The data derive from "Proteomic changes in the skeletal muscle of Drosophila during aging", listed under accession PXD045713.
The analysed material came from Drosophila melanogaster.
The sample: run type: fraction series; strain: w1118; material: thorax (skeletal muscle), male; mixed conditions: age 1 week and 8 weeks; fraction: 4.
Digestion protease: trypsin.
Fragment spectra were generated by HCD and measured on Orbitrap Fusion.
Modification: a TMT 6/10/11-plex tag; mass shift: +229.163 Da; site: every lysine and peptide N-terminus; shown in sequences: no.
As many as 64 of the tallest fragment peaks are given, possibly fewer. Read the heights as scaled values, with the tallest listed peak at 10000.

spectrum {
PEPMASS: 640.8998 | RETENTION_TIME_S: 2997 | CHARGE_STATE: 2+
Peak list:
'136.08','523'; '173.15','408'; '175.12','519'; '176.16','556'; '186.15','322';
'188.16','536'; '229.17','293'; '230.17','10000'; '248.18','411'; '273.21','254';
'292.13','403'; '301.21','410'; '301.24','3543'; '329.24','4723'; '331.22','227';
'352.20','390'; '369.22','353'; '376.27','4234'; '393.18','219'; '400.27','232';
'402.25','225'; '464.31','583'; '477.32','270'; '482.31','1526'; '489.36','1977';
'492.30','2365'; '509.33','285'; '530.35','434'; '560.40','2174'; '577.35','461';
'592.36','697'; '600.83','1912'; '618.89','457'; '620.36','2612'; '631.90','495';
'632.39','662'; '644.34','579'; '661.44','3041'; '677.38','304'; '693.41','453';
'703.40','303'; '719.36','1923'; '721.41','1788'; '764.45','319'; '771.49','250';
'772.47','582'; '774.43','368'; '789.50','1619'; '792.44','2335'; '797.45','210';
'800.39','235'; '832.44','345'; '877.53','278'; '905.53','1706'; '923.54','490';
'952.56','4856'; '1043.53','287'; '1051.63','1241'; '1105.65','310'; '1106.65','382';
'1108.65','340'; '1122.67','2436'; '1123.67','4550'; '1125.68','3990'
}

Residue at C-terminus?
Lysine [K].

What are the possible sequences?
VYQTALK
Confidence: 0.99
Could also be: -

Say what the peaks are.
mz,ion
136.08,imm. Y
230.17,tag ion
292.13,YQ internal
301.24,a1
329.24,b1
376.27,y1
393.18,YQT internal
464.31,a2
489.36,y2
492.30,b2
560.40,y3
592.36,a3
620.36,b3
631.90,precursor-H2O++
632.39,precursor-NH3++
661.44,y4
693.41,a4
703.40,b4-H2O
721.41,b4
764.45,a5
771.49,y5-H2O
772.47,y5-NH3
774.43,b5-H2O
789.50,y5
792.44,b5
877.53,a6
905.53,b6
952.56,y6